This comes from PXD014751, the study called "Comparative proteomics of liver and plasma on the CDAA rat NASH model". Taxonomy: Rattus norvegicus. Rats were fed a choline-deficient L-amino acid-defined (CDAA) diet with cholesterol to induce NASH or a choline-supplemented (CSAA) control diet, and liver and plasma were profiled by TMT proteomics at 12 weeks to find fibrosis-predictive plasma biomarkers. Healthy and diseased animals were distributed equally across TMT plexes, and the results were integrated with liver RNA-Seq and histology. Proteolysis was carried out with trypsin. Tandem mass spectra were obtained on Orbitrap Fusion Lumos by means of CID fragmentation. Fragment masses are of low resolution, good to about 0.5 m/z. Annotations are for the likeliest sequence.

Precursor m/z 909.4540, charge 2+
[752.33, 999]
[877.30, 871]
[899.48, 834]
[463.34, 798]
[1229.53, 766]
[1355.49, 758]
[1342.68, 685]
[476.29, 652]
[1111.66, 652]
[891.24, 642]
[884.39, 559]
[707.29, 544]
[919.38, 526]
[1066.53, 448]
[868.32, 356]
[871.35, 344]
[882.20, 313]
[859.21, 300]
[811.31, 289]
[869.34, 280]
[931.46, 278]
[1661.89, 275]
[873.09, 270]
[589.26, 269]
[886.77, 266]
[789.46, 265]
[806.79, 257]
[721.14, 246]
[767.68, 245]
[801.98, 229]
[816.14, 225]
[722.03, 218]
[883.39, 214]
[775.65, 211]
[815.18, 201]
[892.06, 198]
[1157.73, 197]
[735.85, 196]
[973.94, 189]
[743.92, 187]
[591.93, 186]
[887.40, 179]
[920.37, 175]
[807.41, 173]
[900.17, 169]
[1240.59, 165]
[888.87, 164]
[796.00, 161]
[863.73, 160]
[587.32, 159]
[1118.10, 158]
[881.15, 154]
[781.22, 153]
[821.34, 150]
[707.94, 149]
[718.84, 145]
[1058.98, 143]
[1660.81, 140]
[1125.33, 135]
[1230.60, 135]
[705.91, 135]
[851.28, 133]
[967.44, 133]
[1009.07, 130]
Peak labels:
463.34 → y2 +SK(+229.16)
707.29 → y4 +ED
919.38 → y6 +PD
1066.53 → y7 +F
1229.53 → y8 +Y
1342.68 → y9 +I
476.29 → b2 +(+229.16)-MD
589.26 → b3 +I
752.33 → b4 +Y
899.48 → b5 +F
1240.59 → b8 +PDE
1355.49 → b9 +D
920.37 → y6 isotope
1230.60 → y8 isotope
Proposed peptide: (+229.16)-MDIYFPDEDSK(+229.16), 99%
PTMs: a TMT 6/10/11-plex tag on the N-terminus and a TMT 6/10/11-plex tag on K11
Formula: C76[13C]8H126N14[15N]2O26S
Theoretical neutral mass: 1816.8959 Da
Intensity explained: 39%
From protein: Kynurenine formamidase (Afmid, M0RC77)
Position in protein: 75-85
Stretches of unproven order: M1-D2, P6-D7, S10-K11